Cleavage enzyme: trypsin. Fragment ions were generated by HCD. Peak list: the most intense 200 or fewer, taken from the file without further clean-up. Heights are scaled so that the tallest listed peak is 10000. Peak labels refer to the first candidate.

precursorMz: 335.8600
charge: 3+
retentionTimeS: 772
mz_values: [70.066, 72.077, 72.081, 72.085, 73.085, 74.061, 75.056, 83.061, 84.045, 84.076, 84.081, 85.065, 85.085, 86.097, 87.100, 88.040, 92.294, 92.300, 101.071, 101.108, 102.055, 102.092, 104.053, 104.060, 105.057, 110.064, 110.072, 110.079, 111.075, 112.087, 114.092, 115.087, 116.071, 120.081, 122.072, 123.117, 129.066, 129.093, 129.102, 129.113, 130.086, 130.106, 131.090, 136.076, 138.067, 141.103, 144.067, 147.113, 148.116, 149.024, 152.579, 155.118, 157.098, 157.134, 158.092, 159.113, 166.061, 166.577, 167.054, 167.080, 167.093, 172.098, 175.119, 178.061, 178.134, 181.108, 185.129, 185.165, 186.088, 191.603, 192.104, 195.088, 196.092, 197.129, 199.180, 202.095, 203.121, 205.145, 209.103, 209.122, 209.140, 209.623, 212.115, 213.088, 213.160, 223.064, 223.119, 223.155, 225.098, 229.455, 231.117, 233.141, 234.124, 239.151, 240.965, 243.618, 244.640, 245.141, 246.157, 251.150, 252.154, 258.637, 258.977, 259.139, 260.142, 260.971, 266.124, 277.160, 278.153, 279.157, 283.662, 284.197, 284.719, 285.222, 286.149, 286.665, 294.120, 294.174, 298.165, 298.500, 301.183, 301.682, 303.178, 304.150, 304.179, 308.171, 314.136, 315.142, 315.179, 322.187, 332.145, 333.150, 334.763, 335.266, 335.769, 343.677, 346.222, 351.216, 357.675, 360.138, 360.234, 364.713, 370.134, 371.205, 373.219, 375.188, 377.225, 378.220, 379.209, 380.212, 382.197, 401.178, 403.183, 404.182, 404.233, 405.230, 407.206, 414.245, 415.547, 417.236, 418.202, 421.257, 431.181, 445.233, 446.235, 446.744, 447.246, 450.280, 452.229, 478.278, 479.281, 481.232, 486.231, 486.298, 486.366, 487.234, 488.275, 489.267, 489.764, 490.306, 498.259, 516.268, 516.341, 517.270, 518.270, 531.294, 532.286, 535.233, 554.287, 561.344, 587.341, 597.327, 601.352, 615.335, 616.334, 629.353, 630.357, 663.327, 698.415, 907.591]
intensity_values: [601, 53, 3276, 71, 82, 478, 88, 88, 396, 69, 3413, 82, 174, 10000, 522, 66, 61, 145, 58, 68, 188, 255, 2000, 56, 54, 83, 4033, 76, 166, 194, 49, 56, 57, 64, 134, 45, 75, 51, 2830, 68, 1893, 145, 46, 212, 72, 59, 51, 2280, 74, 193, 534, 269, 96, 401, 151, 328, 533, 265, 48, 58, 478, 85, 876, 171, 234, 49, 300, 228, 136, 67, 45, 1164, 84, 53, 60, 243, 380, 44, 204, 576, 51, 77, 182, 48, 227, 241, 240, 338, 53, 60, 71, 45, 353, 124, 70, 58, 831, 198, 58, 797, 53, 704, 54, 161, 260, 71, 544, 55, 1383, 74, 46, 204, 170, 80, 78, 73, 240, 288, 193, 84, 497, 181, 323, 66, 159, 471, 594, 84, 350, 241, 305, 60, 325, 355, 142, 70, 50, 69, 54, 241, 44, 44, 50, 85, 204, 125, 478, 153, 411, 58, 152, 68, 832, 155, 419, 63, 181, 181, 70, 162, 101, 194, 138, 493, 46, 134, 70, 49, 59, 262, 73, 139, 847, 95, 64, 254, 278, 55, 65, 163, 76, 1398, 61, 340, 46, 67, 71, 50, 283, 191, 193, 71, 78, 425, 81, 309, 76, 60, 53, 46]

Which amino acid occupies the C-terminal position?
K (lysine).

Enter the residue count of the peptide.
9 amino acid residues.

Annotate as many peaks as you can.
72.081 immonium V, 73.085 immonium V isotope, 74.061 y1(2+), 84.081 immonium K-NH3, 85.085 immonium K-NH3 isotope, 86.097 immonium L/I, 87.100 immonium L/I isotope, 101.108 immonium K, 104.053 immonium M, 105.057 immonium M isotope, 110.072 immonium H, 111.075 immonium H isotope, 129.102 y1-H2O, 130.086 y1-NH3, 130.106 y1-H2O isotope, 131.090 y1-NH3 isotope, 147.113 y1, 148.116 y1 isotope, 157.134 int AL-CO, 167.093 int HG-CO, 181.108 int HA-CO, 185.129 int AL, 185.165 int LV-CO, 195.088 int HG, 196.092 int HG isotope, 203.121 int VM-CO, 209.103 int HA, 213.160 int LV, 223.119 b4(2+), 223.155 a2, 231.117 int VM, 233.141 b2-H2O, 251.150 b2, 252.154 b2 isotope, 258.637 b5(2+), 259.139 b5(2+) isotope, 260.142 y2-H2O, 266.124 int GHA, 278.153 y2, 279.157 y2 isotope, 284.197 int ALV, 298.165 y8(3+), 298.500 y8(3+) isotope, 308.171 b3, 315.179 b6(2+), 322.187 int HAL, 332.145 int HGH, 333.150 int HGH isotope, 364.713 b7(2+), 377.225 y3, 378.220 y7(2+), 379.209 int GHAL, 380.212 int GHAL isotope, 403.183 int HGHA, 417.236 a4, 421.257 int HALV, 445.233 b4, 446.235 b4 isotope, 446.744 y8(2+), 447.246 y8(2+) isotope, 488.275 a5, 490.306 y4, 498.259 b5-H2O, 516.268 b5, 517.270 b5 isotope, 518.270 b5 2nd isotope, 561.344 y5, 629.353 b6, 630.357 b6 isotope

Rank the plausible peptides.
  LHGHALVMK (0.99)